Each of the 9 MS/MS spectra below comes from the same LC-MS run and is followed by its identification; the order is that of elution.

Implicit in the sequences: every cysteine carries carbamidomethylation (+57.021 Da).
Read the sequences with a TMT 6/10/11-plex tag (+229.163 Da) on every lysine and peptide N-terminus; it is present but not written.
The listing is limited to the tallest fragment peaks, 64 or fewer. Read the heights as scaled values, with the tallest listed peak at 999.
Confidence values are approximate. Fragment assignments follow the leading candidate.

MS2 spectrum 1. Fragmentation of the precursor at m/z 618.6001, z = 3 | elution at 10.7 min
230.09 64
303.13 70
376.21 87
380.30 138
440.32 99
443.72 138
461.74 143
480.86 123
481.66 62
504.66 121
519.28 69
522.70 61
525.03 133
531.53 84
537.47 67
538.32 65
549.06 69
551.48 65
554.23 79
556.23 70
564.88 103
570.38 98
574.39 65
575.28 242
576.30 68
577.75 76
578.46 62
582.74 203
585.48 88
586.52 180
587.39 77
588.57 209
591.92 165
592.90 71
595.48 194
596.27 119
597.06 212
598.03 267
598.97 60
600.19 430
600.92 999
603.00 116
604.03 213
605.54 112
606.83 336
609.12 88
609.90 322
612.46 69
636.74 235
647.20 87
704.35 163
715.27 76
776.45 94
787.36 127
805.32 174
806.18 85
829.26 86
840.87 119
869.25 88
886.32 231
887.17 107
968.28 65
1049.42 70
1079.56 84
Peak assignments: [(303.13, "y(2)+"), (440.32, "y(3)+"), (443.72, "y(7)++"), (519.28, "b(2)+"), (525.03, "y(8)++"), (570.38, "b(8)++"), (600.19, "y(4)+"), (647.20, "b(3)+"), (704.35, "b(4)+"), (715.27, "y(5)+"), (776.45, "b(11)++"), (787.36, "b(5)-H2O+"), (805.32, "b(5)+"), (806.18, "b(5)+ isotope"), (829.26, "y(6)+"), (886.32, "y(7)+"), (887.17, "y(7)+ isotope"), (968.28, "b(6)+"), (1049.42, "y(8)+")]
Proposed peptide: CEQGTYGNDCHQR
P(correct): 99%
Competing matches: none found
Modifications: only the fixed ones
Matched intensity: 27%
Backbone bonds with an ion: 10 of 12

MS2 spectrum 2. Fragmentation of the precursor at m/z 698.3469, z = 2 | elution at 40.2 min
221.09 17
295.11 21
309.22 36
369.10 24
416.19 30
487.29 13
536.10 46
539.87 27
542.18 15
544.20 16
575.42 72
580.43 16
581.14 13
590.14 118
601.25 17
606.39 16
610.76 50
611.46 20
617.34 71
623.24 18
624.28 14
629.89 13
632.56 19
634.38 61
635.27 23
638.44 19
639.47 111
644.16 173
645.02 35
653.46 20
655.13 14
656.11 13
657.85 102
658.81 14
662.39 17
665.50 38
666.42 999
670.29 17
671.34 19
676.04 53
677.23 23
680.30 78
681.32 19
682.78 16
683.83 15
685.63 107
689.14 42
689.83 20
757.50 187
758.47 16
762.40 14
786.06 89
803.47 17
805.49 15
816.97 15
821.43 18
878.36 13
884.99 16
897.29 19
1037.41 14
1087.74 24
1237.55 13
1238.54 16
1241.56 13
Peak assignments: [(416.19, "b(2)+"), (617.34, "b(4)-NH3+"), (634.38, "b(4)+"), (635.27, "b(4)+ isotope"), (665.50, "y(5)+")]
Proposed peptide: EGAFPM[Oxidation]TQNR
P(correct): 90%
Competing matches: none found
Modifications: oxidation on M6
Matched intensity: 7%
Backbone bonds with an ion: 3 of 9

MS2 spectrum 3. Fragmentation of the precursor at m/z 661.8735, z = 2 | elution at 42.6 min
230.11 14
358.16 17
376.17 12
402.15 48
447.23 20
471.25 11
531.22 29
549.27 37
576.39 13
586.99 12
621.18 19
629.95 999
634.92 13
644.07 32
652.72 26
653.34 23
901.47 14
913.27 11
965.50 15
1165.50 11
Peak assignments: [(376.17, "y(1)+"), (447.23, "y(2)+"), (471.25, "b(2)+"), (576.39, "y(3)+"), (652.72, "prec-H2O++")]
Proposed peptide: QLM[Oxidation]EEAK
P(correct): 90%
Competing matches: none found
Modifications: oxidation on M3
Matched intensity: 6%
Backbone bonds with an ion: 4 of 6

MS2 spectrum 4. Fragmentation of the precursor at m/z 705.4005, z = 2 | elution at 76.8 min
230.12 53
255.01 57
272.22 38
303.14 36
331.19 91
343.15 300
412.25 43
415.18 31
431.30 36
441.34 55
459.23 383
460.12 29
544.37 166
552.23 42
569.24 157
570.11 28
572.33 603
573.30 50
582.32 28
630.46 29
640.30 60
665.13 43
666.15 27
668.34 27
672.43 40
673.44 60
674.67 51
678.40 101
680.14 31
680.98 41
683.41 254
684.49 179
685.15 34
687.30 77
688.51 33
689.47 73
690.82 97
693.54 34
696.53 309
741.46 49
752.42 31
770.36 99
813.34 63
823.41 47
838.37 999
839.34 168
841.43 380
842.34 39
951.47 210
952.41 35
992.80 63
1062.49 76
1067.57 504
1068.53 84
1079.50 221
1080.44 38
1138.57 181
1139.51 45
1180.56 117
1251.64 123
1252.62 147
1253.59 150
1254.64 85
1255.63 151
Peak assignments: [(255.01, "y(2)-NH3+"), (272.22, "y(2)+"), (303.14, "a(1)+"), (331.19, "b(1)+"), (343.15, "y(3)+"), (431.30, "a(2)+"), (441.34, "b(2)-H2O+"), (459.23, "b(2)+"), (460.12, "b(2)+ isotope"), (544.37, "a(3)+"), (552.23, "y(5)-NH3+"), (569.24, "y(5)+"), (570.11, "y(5)+ isotope"), (572.33, "b(3)+"), (573.30, "b(3)+ isotope"), (640.30, "y(6)+"), (696.53, "prec-H2O++"), (741.46, "y(7)+"), (752.42, "b(5)-H2O+"), (770.36, "b(5)+"), (823.41, "b(6)-H2O+"), (838.37, "y(8)+"), (839.34, "y(8)+ isotope"), (841.43, "b(6)+"), (842.34, "b(6)+ isotope"), (951.47, "y(9)+"), (952.41, "y(9)+ isotope"), (1062.49, "y(10)-NH3+"), (1067.57, "b(8)+"), (1068.53, "b(8)+ isotope"), (1079.50, "y(10)+"), (1080.44, "y(10)+ isotope"), (1138.57, "b(9)+"), (1139.51, "b(9)+ isotope")]
Proposed peptide: TQLPTAPEAPR
P(correct): 99%
Competing matches: none found
Modifications: only the fixed ones
Matched intensity: 71%
Backbone bonds with an ion: 8 of 10

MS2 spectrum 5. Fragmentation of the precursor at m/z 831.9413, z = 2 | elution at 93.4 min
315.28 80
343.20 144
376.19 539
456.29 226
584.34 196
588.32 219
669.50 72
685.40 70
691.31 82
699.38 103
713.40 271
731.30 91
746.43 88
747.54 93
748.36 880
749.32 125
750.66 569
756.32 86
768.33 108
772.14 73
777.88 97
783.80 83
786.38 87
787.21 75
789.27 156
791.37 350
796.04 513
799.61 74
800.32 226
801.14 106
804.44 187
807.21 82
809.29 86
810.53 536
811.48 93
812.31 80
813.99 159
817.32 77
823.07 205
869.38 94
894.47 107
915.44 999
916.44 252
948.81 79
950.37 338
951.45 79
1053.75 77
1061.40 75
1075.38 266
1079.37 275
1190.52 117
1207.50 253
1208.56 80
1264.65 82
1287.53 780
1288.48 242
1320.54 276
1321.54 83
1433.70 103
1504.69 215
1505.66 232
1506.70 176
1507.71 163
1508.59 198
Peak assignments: [(315.28, "a(1)+"), (343.20, "b(1)+"), (376.19, "y(1)+"), (456.29, "b(2)+"), (584.34, "b(3)+"), (588.32, "y(3)+"), (685.40, "a(4)+"), (713.40, "b(4)+"), (731.30, "y(4)-NH3+"), (748.36, "y(4)+"), (749.32, "y(4)+ isotope"), (800.32, "b(5)+"), (801.14, "b(5)+ isotope"), (823.07, "prec-H2O++"), (915.44, "b(6)+"), (916.44, "b(6)+ isotope"), (950.37, "y(6)+"), (951.45, "y(6)+ isotope"), (1061.40, "y(7)-H2O+"), (1075.38, "b(7)+"), (1079.37, "y(7)+"), (1207.50, "y(8)+"), (1208.56, "y(8)+ isotope"), (1287.53, "b(9)+"), (1288.48, "b(9)+ isotope"), (1320.54, "y(9)+"), (1321.54, "y(9)+ isotope")]
Proposed peptide: LLQESDCPDK
P(correct): 99%
Competing matches: none found
Modifications: only the fixed ones
Matched intensity: 57%
Backbone bonds with an ion: 8 of 9

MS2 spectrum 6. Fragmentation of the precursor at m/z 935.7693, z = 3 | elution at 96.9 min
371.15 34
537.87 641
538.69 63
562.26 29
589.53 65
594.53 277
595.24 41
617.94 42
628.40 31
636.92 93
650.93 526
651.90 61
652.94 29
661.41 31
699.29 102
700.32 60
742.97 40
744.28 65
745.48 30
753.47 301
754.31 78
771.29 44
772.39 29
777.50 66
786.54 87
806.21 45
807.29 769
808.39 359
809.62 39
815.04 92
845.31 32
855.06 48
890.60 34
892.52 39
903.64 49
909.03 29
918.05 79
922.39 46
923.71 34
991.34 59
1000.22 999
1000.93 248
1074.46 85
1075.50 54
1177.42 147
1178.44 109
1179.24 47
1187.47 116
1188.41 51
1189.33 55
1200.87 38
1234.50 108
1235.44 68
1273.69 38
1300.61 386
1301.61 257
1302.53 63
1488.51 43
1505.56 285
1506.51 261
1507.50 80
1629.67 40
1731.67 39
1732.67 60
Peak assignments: [(537.87, "b(7)++"), (594.53, "b(8)++"), (617.94, "y(13)++"), (650.93, "b(9)++"), (661.41, "y(14)++"), (699.29, "b(10)++"), (742.97, "b(11)++"), (744.28, "y(16)-H2O++"), (753.47, "y(16)++"), (777.50, "b(12)-H2O++"), (786.54, "b(12)++"), (807.29, "y(8)+"), (808.39, "y(8)+ isotope"), (815.04, "b(13)++"), (845.31, "b(5)-NH3+"), (922.39, "y(9)+"), (1000.22, "b(17)++"), (1074.46, "b(7)+"), (1075.50, "b(7)+ isotope"), (1177.42, "y(12)+"), (1178.44, "y(12)+ isotope"), (1187.47, "b(8)+"), (1188.41, "b(8)+ isotope"), (1234.50, "y(13)+"), (1235.44, "y(13)+ isotope"), (1300.61, "b(9)+"), (1301.61, "b(9)+ isotope"), (1488.51, "y(16)-NH3+"), (1505.56, "y(16)+"), (1506.51, "y(16)+ isotope"), (1731.67, "y(18)+")]
Proposed peptide: RGVCCPDLLPSSGPGTDPCGSSSGR
P(correct): 90%
Competing matches: none found
Modifications: only the fixed ones
Matched intensity: 78%
Backbone bonds with an ion: 9 of 24

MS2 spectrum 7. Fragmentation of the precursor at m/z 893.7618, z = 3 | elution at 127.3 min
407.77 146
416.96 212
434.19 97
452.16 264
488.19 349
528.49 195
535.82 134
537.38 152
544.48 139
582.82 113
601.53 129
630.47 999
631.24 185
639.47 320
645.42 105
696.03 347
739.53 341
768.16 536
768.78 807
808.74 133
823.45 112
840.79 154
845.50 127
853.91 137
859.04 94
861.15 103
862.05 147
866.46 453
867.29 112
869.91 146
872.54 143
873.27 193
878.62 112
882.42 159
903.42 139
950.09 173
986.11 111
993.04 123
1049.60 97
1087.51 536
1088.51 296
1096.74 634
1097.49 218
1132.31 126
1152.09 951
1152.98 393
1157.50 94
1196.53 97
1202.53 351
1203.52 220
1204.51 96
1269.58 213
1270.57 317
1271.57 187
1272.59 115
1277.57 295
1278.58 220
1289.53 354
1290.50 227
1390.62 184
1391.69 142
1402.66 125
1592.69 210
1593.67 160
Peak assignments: [(488.19, "y(4)+"), (544.48, "y(9)++"), (582.82, "b(9)++"), (639.47, "b(10)++"), (645.42, "y(11)++"), (696.03, "b(11)++"), (739.53, "b(12)++"), (808.74, "y(14)++"), (845.50, "b(14)++"), (903.42, "b(7)+"), (1087.51, "y(9)+"), (1088.51, "y(9)+ isotope"), (1096.74, "b(18)++"), (1132.31, "b(19)++"), (1196.53, "b(20)++"), (1202.53, "y(10)+"), (1203.52, "y(10)+ isotope"), (1277.57, "b(10)+"), (1278.58, "b(10)+ isotope"), (1289.53, "y(11)+"), (1290.50, "y(11)+ isotope"), (1390.62, "b(11)+"), (1391.69, "b(11)+ isotope"), (1402.66, "y(12)+"), (1592.69, "b(13)+"), (1593.67, "b(13)+ isotope")]
Proposed peptide: GATPM[Oxidation]EACTIISDPTCQIAQNR
P(correct): 90%
Competing matches: none found
Modifications: oxidation on M5
Matched intensity: 41%
Backbone bonds with an ion: 11 of 21

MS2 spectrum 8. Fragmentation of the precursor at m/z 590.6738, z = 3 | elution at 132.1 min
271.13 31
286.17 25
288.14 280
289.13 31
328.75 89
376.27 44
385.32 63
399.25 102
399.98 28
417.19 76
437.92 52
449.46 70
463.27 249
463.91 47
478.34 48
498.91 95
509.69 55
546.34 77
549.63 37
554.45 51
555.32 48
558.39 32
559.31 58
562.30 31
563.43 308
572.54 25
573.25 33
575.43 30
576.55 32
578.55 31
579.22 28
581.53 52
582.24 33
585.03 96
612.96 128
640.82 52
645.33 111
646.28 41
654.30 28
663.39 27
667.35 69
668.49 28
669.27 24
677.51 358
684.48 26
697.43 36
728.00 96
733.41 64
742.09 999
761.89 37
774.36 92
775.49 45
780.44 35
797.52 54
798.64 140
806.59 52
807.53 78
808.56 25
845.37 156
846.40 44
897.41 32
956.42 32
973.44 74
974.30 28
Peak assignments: [(271.13, "y(2)-NH3+"), (288.14, "y(2)+"), (399.25, "b(5)++ or y(3)-H2O+"), (417.19, "y(3)+"), (463.27, "b(6)++"), (498.91, "b(7)++"), (546.34, "y(4)+"), (563.43, "b(8)++"), (612.96, "b(9)++"), (645.33, "y(5)+"), (646.28, "y(5)+ isotope"), (667.35, "b(4)-NH3+"), (668.49, "b(4)-NH3+ isotope"), (677.51, "b(10)++"), (684.48, "b(4)+"), (742.09, "b(11)++"), (774.36, "y(6)+"), (775.49, "y(6)+ isotope"), (780.44, "b(5)-NH3+"), (797.52, "b(5)+"), (798.64, "b(12)++"), (845.37, "y(7)+"), (846.40, "y(7)+ isotope"), (973.44, "y(8)+"), (974.30, "y(8)+ isotope")]
Proposed peptide: RANLLQAEVEELR
P(correct): 99%
Competing matches: none found
Modifications: only the fixed ones
Matched intensity: 68%
Backbone bonds with an ion: 9 of 12

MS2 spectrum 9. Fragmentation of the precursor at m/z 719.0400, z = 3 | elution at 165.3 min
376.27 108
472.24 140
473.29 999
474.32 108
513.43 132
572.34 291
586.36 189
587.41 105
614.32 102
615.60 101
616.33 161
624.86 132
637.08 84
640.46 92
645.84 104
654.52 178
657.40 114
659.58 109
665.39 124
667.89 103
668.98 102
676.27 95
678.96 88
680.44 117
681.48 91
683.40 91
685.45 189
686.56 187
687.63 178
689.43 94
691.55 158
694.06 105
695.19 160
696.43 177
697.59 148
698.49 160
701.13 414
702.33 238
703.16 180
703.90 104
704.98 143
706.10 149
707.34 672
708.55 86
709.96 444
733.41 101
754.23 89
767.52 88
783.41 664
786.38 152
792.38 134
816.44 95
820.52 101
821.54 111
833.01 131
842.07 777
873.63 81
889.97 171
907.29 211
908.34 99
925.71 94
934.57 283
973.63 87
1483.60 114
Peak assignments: [(473.29, "y(4)+"), (474.32, "y(4)+ isotope"), (513.43, "b(3)+"), (586.36, "y(5)+"), (614.32, "b(4)+"), (624.86, "b(11)++"), (685.45, "y(13)++"), (733.41, "y(6)+"), (786.38, "b(6)+"), (820.52, "y(7)+"), (833.01, "b(15)-H2O++"), (842.07, "b(15)++"), (873.63, "b(7)+"), (889.97, "b(16)-H2O++"), (907.29, "y(8)+ or y(18)++"), (934.57, "b(17)++")]
Proposed peptide: IAVTGDSGNGM[Oxidation]SSFINALR
P(correct): 99%
Competing matches: none found
Modifications: oxidation on M11
Matched intensity: 33%
Backbone bonds with an ion: 10 of 18

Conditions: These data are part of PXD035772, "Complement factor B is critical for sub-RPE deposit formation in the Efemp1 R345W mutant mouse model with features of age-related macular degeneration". The sample under study is from Mus musculus. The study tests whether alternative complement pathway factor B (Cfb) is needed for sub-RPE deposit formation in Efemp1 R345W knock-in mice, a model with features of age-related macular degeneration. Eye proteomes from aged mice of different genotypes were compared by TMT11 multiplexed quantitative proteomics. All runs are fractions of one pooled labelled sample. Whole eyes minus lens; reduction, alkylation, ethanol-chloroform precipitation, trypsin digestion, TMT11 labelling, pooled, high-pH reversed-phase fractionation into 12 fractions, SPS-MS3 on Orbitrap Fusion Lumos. The proteins underwent trypsin digestion. The mass spectrometer used was Orbitrap Fusion Lumos, with CID as the fragmentation method. Fragment masses are of low resolution, good to about 0.5 m/z.